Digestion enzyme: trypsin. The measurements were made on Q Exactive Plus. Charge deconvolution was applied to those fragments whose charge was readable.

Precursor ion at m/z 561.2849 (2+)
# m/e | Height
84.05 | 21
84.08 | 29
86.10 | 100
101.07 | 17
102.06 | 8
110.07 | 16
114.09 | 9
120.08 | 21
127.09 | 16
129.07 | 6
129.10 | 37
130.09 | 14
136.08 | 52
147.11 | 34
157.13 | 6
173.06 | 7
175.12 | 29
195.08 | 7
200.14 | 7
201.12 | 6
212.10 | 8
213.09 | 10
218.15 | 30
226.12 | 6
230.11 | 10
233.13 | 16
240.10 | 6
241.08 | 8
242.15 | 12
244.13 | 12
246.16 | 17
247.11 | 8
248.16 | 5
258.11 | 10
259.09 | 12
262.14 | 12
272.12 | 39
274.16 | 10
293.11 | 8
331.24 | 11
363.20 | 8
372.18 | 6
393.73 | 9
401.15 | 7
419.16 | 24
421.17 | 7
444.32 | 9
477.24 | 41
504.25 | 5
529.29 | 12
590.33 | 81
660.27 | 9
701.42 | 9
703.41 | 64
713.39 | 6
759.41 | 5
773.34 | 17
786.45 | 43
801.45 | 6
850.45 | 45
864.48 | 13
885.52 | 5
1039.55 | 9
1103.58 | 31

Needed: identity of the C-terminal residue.
The residue is arginine (R).

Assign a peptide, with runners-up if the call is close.
DGVM[Oxidation]IINTSR
Match confidence: very high, 99%

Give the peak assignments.
mz,ion
86.10,immonium L/I
173.06,b2
175.12,y1
244.13,a3
272.12,b3
363.20,y3
401.15,b4-H2O
419.16,b4
477.24,y4
529.29,prec-CH4SO++
590.33,y5
703.41,y6
786.45,y7-CH4SO
850.45,y7
885.52,y8-CH4SO

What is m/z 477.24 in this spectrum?
Assignment for m/z 477.24: y4, i.e. the last 4 residues (NTSR), charge 1+.